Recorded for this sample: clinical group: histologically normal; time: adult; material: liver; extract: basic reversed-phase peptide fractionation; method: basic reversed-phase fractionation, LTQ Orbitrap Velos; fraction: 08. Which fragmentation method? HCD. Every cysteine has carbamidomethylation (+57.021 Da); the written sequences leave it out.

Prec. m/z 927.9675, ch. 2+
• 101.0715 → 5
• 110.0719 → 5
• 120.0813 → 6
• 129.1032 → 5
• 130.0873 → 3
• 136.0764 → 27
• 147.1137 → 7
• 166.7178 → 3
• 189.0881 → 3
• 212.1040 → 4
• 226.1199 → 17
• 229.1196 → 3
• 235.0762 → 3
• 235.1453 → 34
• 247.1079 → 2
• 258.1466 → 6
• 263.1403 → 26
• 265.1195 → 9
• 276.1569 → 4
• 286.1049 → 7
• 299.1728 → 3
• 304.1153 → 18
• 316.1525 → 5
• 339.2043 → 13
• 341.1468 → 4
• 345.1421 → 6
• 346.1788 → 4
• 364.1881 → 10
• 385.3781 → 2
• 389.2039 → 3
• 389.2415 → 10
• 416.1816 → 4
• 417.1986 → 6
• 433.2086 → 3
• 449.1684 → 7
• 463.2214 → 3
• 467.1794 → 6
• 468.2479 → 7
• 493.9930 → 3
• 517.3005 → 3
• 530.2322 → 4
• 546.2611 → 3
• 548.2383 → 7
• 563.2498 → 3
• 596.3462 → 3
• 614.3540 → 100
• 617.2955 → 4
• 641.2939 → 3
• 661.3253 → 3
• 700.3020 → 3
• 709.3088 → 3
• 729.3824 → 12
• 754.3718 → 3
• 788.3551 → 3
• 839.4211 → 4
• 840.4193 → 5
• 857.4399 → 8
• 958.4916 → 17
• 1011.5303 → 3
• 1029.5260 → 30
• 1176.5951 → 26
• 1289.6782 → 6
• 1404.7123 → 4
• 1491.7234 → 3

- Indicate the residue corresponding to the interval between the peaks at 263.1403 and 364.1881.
  The interval measures 101.0478 and matches threonine (T), residue mass 101.0477.

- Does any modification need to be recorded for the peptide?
  Negative.

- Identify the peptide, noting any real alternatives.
  VYTSDLFATQDPQIEK
Estimated confidence: 99%

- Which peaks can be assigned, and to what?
  101.0715 (Imm-Q) | 120.0813 (Imm-F) | 129.1032 (y1-H2O) | 130.0873 (y1-NH3) | 136.0764 (Imm-Y) | 147.1137 (y1) | 189.0881 (internal TS) | 226.1199 (internal PQ) | 229.1196 (internal DL) | 235.1453 (a2) | 247.1079 (internal YT-H2O) | 258.1466 (y2-H2O) | 263.1403 (b2) | 265.1195 (internal YT) | 276.1569 (y2) | 286.1049 (internal TSD-H2O) | 304.1153 (internal TSD) | 316.1525 (internal SDL) | 339.2043 (internal PQI) | 341.1468 (internal QDP) | 345.1421 (internal TQD) | 346.1788 (b3-H2O) | 364.1881 (b3) | 389.2415 (y3) | 416.1816 (internal ATQD) | 417.1986 (internal TSDL) | 433.2086 (b4-H2O) | 463.2214 (internal SDLF) | 467.1794 (internal YTSD) | 468.2479 (internal PQIE) | 517.3005 (y4) | 548.2383 (b5-H2O) | 596.3462 (y5-H2O) | 614.3540 (y5) | 661.3253 (b6-H2O) | 729.3824 (y6) | 840.4193 (y7-NH3) | 857.4399 (y7) | 958.4916 (y8) | 1029.5260 (y9) | 1176.5951 (y10) | 1289.6782 (y11) | 1404.7123 (y12)

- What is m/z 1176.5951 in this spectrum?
  m/z 1176.5951 = y10; the last 10 residues (FATQDPQIEK), charge 1+.

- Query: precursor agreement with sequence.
  The computed m/z is 927.9596; the error is therefore +8.5 ppm.

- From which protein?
  Estradiol 17-beta-dehydrogenase 11 (HSD17B11, Q8NBQ5), residues 124 to 139.